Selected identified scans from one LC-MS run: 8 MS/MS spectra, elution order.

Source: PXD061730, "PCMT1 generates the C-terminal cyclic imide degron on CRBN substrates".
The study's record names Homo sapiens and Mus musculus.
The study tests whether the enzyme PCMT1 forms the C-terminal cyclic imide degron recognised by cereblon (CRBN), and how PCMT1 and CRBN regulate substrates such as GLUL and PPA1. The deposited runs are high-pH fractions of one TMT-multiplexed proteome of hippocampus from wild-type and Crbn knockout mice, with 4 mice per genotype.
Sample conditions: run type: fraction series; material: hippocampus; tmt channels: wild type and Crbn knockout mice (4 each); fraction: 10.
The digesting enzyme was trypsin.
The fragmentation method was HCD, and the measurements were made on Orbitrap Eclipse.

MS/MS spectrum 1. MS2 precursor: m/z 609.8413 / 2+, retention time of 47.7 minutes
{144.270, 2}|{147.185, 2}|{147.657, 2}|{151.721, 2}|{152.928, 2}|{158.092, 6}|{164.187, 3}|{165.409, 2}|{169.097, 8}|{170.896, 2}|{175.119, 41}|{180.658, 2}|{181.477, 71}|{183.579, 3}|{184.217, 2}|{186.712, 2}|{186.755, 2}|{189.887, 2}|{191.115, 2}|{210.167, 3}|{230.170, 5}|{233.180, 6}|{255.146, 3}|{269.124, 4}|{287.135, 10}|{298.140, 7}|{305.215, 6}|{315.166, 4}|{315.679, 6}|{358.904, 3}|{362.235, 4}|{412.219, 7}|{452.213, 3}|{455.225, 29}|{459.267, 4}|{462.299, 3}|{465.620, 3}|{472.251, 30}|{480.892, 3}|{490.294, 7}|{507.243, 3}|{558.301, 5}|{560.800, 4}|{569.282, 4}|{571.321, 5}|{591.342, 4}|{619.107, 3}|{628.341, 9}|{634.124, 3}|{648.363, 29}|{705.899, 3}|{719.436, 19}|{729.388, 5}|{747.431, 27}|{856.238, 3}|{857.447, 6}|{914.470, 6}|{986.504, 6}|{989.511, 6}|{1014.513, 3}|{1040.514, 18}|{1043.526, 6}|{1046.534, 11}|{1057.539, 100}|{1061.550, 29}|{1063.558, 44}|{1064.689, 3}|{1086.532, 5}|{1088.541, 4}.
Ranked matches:
* [+304.2071]-GQTGVPAER, probability 99%
Protein's organism: Mus musculus
Assigned peaks: 158.092 y1-NH3; 175.119 y1; 287.135 y2-NH3; 298.140 internal PAE; 305.215 cleaved tag; 362.235 b1; 455.225 y4-NH3; 462.299 a2; 472.251 y4; 490.294 b2; 571.321 y5; 591.342 b3; 628.341 y6; 648.363 b4; 719.436 a5; 729.388 y7; 747.431 b5; 857.447 y8

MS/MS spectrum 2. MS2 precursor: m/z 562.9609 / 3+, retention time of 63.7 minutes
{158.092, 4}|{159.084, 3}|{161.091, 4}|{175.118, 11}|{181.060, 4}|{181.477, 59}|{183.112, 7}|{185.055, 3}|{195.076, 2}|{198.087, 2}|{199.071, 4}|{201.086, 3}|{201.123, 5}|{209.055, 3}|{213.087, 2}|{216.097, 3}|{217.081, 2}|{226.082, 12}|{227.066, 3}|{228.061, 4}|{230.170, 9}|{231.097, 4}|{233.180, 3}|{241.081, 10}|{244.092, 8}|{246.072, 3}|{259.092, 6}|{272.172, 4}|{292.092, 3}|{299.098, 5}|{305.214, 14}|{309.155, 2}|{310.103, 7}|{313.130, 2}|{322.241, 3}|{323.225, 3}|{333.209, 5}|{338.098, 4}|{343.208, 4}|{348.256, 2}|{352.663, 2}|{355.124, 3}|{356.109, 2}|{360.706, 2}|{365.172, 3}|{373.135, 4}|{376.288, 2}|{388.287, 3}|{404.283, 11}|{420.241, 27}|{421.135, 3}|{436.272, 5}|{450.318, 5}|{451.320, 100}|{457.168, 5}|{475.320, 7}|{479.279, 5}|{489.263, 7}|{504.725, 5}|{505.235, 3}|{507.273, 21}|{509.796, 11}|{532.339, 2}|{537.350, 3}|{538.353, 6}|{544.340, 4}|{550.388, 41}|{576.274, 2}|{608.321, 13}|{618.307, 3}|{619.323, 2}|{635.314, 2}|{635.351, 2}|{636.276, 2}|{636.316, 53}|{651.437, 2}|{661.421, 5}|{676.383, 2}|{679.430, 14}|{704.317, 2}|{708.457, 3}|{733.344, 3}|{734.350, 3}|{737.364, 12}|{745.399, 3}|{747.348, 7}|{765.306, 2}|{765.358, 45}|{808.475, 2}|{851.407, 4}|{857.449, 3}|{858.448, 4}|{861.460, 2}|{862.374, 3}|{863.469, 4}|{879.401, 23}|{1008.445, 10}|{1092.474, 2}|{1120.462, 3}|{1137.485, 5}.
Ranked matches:
* [+304.2071]-DSEENEEVK[+304.2071], probability 99%
Assigned peaks: 199.071 internal SE-H2O; 216.097 internal EN-CO; 217.081 internal SE; 226.082 internal EN-H2O; 231.097 internal EE-CO; 241.081 internal EE-H2O; 244.092 internal EN; 259.092 internal EE; 305.214 cleaved tag; 355.124 internal EEN-H2O; 373.135 internal EEN; 420.241 b1; 451.320 y1; 479.279 a2; 489.263 b2-H2O; 507.273 b2; 550.388 y2; 608.321 a3; 618.307 b3-H2O; 636.316 b3; 661.421 y3-H2O; 679.430 y3; 737.364 a4; 747.348 b4-H2O; 765.358 b4; 808.475 y4; 851.407 a5; 862.374 b5-NH3; 879.401 b5; 1008.445 b6; 1120.462 b7-NH3; 1137.485 b7

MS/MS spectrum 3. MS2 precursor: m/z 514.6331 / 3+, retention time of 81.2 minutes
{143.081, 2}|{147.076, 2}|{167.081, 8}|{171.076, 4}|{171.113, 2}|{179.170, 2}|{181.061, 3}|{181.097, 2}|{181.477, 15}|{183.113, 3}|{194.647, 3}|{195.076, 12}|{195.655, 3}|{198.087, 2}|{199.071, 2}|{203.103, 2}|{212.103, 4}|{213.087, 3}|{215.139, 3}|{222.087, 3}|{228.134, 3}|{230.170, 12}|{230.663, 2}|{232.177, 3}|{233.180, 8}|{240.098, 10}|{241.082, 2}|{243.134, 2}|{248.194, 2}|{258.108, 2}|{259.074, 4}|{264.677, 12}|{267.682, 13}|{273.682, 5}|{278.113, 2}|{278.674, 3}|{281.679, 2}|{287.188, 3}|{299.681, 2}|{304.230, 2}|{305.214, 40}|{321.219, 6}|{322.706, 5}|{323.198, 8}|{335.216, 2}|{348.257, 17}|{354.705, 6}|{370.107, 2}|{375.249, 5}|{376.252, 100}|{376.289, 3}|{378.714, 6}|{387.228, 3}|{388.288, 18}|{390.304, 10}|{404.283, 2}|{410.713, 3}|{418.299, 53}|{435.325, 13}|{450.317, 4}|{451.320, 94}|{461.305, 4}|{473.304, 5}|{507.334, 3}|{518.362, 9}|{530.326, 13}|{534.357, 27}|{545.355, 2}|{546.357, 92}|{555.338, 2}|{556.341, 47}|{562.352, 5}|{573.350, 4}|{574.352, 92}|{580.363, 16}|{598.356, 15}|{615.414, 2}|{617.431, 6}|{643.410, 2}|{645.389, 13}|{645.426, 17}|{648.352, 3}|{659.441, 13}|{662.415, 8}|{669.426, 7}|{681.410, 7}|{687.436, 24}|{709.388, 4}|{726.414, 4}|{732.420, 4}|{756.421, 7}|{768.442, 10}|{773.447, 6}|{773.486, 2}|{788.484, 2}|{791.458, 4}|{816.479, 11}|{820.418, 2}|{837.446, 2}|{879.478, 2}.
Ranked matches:
* [+304.2071]-APTIEQM[+15.9949]K[+304.2071], probability 99%
Assigned peaks: 215.139 internal TI; 240.098 internal EQ-H2O; 243.134 internal IE; 258.108 internal EQ; 267.682 y2-CH4SO++; 299.681 y2++; 305.214 cleaved tag; 348.257 a1; 376.252 b1; 451.320 y1; 473.304 b2; 534.357 y2-CH4SO; 546.357 a3; 556.341 b3-H2O; 574.352 b3; 598.356 y2; 659.441 a4; 662.415 y3-CH4SO; 669.426 b4-H2O; 687.436 b4; 709.388 y3-NH3; 726.414 y3; 788.484 a5; 791.458 y4-CH4SO; 816.479 b5; 837.446 y4-H2O

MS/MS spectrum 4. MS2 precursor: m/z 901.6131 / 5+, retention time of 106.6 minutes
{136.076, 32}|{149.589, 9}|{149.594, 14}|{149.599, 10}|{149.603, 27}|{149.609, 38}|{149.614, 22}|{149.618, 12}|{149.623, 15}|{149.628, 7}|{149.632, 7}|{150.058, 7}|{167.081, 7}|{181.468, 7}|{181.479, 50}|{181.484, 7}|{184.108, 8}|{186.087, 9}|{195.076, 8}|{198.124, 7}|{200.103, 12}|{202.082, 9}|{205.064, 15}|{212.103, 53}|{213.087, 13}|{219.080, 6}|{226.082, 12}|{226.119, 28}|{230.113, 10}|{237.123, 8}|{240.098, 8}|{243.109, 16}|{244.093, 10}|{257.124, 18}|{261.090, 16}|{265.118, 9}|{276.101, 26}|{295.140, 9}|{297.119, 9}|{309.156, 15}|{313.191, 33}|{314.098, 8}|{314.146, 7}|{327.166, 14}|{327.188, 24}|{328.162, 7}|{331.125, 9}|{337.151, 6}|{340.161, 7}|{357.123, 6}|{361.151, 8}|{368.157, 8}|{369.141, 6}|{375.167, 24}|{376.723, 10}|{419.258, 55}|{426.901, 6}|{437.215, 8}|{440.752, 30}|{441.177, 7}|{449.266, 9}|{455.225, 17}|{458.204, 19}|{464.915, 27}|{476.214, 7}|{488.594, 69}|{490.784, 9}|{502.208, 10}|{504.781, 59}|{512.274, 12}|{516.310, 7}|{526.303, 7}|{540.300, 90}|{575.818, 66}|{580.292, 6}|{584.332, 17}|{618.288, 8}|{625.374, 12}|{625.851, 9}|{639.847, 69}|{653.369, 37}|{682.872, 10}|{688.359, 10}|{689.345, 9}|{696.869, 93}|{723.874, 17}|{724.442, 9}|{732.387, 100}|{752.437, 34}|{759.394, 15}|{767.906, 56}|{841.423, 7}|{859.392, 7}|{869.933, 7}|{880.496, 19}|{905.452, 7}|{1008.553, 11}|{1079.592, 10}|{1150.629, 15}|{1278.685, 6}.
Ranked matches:
* [+304.2071]-NPHVQQAAQNAAM[+15.9949]GAAQGAMNQPQTQYSATPNYTYSNEM, probability 85%
Assigned peaks: 136.076 imm Y; 150.058 y1; 184.108 internal PN-CO; 186.087 internal NA; 198.124 internal QP-CO; 200.103 internal QA; 202.082 internal SN; 205.064 internal M[+15.9949]G; 212.103 internal PN; 219.080 internal AM[+15.9949]; 226.082 internal NE-H2O; 226.119 internal QP; 230.113 internal QT; 237.123 internal YT-CO; 243.109 internal QN; 244.093 internal NE; 257.124 internal QQ; 261.090 y2-H2O; 265.118 internal YT; 276.101 internal AM[+15.9949]G; 309.156 internal PQT-H2O; 314.146 internal AQN; 327.166 internal PQT; 327.188 b3++; 328.162 internal QQA; 331.125 internal SNE; 340.161 internal NQP; 375.167 internal PNY; 376.723 b4++; 419.258 b1; 440.752 b5++; 455.225 internal QPQT; 476.214 internal TPNY; 504.781 b6++; 516.310 b2; 540.300 b7++; 575.818 b8++; 618.288 internal PQTQY; 625.374 a3; 639.847 b9++; 653.369 b3; 688.359 b10-NH3++; 696.869 b10++; 723.874 b11-NH3++; 724.442 a4; 732.387 b11++; 752.437 b4; 759.394 b12-NH3++; 767.906 b12++; 841.423 b13++; 869.933 b14++; 880.496 b5; 905.452 b15++; 1008.553 b6; 1079.592 b7; 1150.629 b8; 1278.685 b9

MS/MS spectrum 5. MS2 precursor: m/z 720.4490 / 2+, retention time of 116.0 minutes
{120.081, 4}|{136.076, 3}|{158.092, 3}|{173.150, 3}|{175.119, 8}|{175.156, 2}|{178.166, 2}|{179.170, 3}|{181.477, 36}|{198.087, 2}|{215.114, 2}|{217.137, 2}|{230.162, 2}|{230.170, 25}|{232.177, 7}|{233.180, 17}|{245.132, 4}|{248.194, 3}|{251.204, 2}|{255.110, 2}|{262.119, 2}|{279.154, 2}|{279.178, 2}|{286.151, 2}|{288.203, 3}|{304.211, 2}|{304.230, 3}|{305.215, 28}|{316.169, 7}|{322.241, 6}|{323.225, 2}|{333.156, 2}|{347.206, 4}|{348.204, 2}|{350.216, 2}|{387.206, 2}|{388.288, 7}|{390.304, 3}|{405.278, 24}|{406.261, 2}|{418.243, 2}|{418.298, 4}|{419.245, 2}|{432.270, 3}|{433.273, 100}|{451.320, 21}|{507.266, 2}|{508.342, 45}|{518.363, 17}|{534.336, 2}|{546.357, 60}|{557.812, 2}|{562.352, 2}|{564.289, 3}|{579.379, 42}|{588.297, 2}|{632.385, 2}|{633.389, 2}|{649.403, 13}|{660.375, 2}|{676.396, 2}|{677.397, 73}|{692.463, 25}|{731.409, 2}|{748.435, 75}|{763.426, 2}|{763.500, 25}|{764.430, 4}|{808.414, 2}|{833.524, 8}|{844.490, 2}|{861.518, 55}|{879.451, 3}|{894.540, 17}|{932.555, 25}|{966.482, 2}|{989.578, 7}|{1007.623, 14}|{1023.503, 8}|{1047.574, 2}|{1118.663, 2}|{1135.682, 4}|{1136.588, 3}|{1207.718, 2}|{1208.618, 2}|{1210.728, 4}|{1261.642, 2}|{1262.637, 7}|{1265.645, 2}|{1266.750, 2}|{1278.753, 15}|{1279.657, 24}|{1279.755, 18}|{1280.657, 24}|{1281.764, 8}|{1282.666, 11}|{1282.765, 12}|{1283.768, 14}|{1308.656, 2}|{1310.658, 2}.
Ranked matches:
* [+304.2071]-QLMALAGK[+304.2071], probability 99%
Assigned peaks: 217.137 internal LM-CO; 245.132 internal LM; 305.215 cleaved tag; 316.169 internal LMA; 387.206 internal MALA; 405.278 a1; 433.273 b1; 451.320 y1; 508.342 y2; 518.363 a2; 546.357 b2; 562.352 y3-NH3; 579.379 y3; 649.403 a3; 660.375 b3-NH3; 677.397 b3; 692.463 y4; 731.409 b4-NH3; 748.435 b4; 763.500 y5; 833.524 a5; 844.490 b5-NH3; 861.518 b5; 894.540 y6; 932.555 b6; 989.578 b7; 1007.623 y7
Likely interfering peptide: [+304.2071]-LGSAMIGGFAGR (2+, m/z 720.90): 175.119 y1; 507.266 y5; 564.289 y6; 633.389 b4; 764.430 b5; 808.414 y8; 879.451 y9; 966.482 y10; 1023.503 y11

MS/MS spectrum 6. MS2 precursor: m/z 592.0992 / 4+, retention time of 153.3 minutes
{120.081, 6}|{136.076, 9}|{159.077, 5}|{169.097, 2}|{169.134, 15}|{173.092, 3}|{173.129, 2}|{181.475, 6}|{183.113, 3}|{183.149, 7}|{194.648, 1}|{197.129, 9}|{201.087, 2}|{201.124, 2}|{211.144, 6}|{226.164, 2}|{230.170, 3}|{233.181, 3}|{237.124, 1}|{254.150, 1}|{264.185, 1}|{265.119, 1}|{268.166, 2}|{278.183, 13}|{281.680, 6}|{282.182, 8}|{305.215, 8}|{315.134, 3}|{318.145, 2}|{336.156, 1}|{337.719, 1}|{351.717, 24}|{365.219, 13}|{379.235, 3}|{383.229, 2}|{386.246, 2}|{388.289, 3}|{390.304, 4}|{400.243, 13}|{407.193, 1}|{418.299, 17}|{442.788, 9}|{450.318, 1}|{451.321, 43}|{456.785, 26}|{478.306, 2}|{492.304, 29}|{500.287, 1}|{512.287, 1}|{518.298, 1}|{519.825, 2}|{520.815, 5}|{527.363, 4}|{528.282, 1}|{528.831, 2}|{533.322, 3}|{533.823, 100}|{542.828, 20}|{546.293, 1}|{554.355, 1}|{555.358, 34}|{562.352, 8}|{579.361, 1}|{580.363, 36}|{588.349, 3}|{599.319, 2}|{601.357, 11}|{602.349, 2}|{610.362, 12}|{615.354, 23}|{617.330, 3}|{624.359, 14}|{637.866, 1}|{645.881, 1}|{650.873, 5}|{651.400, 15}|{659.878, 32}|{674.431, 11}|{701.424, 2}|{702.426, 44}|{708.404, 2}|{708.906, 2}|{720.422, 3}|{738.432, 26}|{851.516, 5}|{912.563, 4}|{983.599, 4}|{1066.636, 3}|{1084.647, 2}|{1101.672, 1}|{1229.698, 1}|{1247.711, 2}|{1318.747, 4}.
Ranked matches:
* [+304.2071]-IHFPLATYAPVISAEK[+304.2071], probability 99%
Assigned peaks: 120.081 imm F; 136.076 imm Y; 159.077 internal SA; 169.097 internal AP; 169.134 internal PV-CO; 173.092 internal AT; 173.129 internal IS-CO; 183.113 internal IS-H2O; 183.149 internal PL-CO; 197.129 internal PV; 201.087 internal AE; 201.124 internal IS; 211.144 internal PL; 226.164 y1++; 237.124 internal TY-CO; 265.119 internal TY; 268.166 internal APV; 278.183 b2++; 281.680 y2-H2O++; 282.182 internal PLA; 305.215 cleaved tag; 318.145 internal ATY-H2O; 336.156 internal ATY; 351.717 b3++; 383.229 internal PLAT; 390.304 a1; 400.243 b4++; 407.193 internal ATYA; 418.299 b1; 451.321 y1; 456.785 b5++; 492.304 b6++; 527.363 a2; 533.823 b7-H2O++; 542.828 b7++; 546.293 internal PLATY; 555.358 b2; 562.352 y2-H2O; 580.363 y2; 615.354 b8-H2O++; 617.330 internal PLATYA; 624.359 b8++; 650.873 b9-H2O++; 651.400 y3; 659.878 b9++; 674.431 a3; 702.426 b3; 708.404 b10++; 708.906 b10++ isotope; 720.422 y4-H2O; 738.432 y4; 851.516 y5; 912.563 b5; 983.599 b6; 1066.636 b7-H2O; 1084.647 b7; 1229.698 b8-H2O; 1247.711 b8; 1318.747 b9

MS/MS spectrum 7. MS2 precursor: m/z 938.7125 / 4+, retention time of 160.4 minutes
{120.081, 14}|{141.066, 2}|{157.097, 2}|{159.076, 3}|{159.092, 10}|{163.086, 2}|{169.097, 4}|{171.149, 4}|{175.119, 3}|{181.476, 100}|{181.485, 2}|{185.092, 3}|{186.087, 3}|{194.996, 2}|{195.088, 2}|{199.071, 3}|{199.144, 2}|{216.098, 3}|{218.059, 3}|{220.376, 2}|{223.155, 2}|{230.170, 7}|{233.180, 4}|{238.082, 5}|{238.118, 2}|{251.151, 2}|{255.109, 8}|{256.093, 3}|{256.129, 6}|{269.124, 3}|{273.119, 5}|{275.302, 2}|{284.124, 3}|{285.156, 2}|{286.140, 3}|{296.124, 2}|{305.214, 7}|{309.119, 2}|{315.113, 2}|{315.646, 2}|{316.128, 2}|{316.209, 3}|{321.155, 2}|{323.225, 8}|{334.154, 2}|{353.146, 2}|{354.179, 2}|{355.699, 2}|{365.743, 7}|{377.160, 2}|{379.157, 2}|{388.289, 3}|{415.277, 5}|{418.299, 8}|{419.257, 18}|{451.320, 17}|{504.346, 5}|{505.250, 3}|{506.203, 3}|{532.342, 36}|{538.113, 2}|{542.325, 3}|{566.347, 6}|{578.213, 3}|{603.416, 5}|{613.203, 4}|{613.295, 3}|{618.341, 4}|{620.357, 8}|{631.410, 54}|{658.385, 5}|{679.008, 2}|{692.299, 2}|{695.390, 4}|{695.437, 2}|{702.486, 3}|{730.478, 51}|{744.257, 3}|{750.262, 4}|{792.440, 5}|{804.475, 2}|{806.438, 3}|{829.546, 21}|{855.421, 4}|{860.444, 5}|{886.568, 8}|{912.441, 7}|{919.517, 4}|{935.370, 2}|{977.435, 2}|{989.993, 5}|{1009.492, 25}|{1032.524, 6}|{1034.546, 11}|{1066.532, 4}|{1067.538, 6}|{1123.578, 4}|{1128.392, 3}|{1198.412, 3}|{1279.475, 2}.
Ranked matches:
* [+304.2071]-NLVVVGQSAFADFDGDGHMDHLLPGC[+57.0215]EDK[+304.2071], probability 99%
Protein's organism: Mus musculus
Assigned peaks: 120.081 imm F; 141.066 internal SA-H2O; 157.097 internal VG; 159.076 internal SA; 171.149 internal VV-CO; 186.087 internal GQ; 195.088 internal GH; 199.144 internal VV; 216.098 internal QS; 218.059 internal GC[+57.0215]; 223.155 internal HL-CO; 251.151 internal HL; 255.109 internal GQS-H2O; 273.119 internal GQS; 285.156 internal VGQ; 305.214 cleaved tag; 315.113 internal PGC[+57.0215]; 419.257 b1; 451.320 y1; 504.346 a2; 505.250 y6++; 532.342 b2; 566.347 y2; 603.416 a3; 631.410 b3; 695.390 y3; 702.486 a4; 730.478 b4; 829.546 b5; 855.421 y4; 886.568 b6; 912.441 y5; 1009.492 y6; 1067.538 b18++

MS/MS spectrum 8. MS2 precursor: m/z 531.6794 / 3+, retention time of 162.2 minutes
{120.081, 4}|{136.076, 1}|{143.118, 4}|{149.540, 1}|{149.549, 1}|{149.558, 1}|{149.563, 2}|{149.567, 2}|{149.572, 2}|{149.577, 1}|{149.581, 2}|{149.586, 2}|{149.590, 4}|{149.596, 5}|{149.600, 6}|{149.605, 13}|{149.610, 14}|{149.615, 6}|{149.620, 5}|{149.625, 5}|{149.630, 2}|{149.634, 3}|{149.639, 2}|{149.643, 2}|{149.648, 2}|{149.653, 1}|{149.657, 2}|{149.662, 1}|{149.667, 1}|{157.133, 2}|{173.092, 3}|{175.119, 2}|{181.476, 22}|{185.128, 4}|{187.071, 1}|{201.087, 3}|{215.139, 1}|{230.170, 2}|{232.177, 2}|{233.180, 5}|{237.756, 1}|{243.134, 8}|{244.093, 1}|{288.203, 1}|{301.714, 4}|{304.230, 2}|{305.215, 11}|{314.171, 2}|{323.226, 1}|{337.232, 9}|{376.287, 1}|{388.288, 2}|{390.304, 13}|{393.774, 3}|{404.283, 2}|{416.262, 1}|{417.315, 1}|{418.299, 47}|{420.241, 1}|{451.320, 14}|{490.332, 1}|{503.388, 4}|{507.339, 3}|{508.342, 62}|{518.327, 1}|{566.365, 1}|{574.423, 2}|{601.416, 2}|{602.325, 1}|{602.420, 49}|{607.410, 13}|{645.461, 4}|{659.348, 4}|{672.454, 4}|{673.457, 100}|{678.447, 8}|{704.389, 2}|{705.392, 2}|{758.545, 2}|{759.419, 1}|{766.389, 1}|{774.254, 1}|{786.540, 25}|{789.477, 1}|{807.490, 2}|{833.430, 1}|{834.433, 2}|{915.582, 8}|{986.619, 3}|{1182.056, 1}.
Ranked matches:
* [+304.2071]-ILAALEAVGK[+304.2071], probability 99%
Assigned peaks: 157.133 internal LA-CO; 173.092 internal EA-CO; 185.128 internal LA; 201.087 internal EA; 215.139 internal LE-CO; 243.134 internal LE; 305.215 cleaved tag; 314.171 internal ALE; 390.304 a1; 418.299 b1; 451.320 y1; 490.332 y2-H2O; 503.388 a2; 508.342 y2; 574.423 a3; 602.420 b3; 607.410 y3; 645.461 a4; 673.457 b4; 678.447 y4; 758.545 a5; 786.540 b5; 789.477 y5-H2O; 807.490 y5; 915.582 b6; 986.619 b7
Likely interfering peptide: [+304.2071]-VNADEVGGEALGR (3+, m/z 530.95): 175.119 y1; 416.262 y4; 518.327 b2; 602.325 y6; 659.348 y7; 704.389 b4; 833.430 b5